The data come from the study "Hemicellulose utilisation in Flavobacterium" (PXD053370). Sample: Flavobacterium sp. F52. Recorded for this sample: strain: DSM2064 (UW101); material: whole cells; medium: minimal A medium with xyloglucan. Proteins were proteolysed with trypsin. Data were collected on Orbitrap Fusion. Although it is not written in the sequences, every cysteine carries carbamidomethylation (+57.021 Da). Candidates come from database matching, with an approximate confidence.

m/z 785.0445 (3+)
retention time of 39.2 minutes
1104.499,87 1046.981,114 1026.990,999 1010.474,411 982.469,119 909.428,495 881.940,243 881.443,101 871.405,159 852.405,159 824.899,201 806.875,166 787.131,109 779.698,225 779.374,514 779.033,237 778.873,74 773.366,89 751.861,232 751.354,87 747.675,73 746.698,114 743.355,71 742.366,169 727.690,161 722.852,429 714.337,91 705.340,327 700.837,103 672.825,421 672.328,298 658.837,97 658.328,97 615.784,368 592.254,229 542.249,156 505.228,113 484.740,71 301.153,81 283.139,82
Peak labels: 505.228 (y(4)); 592.254 (y(5)); 705.340 (y(6)); 852.405 (y(7)); 909.428 (y(8)); 1010.474 (y(9)); 1026.990 (y(18)++); 727.690 (y(19)+++); 746.698 (y(20)+++); 301.153 (b(3)); 742.366 (b(7)); 484.740 (b(9)++); 542.249 (b(10)++); 615.784 (b(11)++); 672.328 (b(12)++); 722.852 (b(13)++); 751.354 (b(14)++); 824.899 (b(15)++); 881.443 (b(16)++); 982.469 (b(18)++); 1046.981 (b(19)++); 283.139 (b(3)-H2O); 714.337 (b(13)-NH3++); 779.033 (prec-H2O+++); 779.374 (prec-NH3+++); 672.825 (b(12)++ M+1)
Peptide: DGKPSEKPEDFLTGFISDENK (very high, 99%)
Modifications: none; Elemental formula: C103H157N25O38; Calculated monoisotopic mass: 2352.1121 Da; Backbone bonds with an ion: 15 of 20; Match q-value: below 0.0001